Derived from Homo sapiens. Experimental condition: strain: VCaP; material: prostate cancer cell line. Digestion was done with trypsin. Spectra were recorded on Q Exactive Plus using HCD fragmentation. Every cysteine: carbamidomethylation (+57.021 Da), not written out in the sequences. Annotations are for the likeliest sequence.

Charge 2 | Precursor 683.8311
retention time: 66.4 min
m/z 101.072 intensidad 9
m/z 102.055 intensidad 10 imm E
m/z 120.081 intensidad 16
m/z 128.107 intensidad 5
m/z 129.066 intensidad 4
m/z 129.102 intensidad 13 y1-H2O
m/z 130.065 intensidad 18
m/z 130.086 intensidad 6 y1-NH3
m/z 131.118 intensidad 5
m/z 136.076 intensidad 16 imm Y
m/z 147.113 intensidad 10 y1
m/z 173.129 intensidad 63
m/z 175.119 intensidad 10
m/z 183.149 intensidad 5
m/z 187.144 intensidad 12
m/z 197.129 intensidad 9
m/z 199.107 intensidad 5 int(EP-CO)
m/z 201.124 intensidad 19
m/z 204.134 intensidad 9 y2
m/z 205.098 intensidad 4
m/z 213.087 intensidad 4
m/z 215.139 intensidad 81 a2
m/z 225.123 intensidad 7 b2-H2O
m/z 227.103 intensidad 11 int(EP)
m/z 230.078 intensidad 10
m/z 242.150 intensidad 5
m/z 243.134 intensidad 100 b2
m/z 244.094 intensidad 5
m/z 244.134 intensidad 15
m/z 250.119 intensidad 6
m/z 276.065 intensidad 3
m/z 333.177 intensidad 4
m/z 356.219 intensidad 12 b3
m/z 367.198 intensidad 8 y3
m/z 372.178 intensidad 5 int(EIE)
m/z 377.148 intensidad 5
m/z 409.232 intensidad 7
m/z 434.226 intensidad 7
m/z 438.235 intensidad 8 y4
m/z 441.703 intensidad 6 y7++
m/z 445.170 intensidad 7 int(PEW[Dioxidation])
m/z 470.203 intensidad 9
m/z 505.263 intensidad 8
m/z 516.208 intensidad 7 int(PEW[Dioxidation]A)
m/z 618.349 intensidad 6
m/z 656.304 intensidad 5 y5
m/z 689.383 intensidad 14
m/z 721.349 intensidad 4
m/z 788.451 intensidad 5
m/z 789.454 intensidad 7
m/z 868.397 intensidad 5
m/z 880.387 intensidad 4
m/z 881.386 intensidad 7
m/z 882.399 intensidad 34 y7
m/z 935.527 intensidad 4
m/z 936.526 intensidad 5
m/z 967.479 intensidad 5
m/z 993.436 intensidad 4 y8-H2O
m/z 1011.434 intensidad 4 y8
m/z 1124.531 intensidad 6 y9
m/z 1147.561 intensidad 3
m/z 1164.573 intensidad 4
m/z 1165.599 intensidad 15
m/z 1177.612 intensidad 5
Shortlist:
- LEIEPEW[Dioxidation]AYGK - strong
Mods: dioxidation on W7
Elemental formula: C63H91N13O21
Mass error: +1.8 ppm
Protein match: Peptidyl-prolyl cis-trans isomerase FKBP3 (FKBP3, Q00688)
Position in protein: 190-200
Taxon: Homo sapiens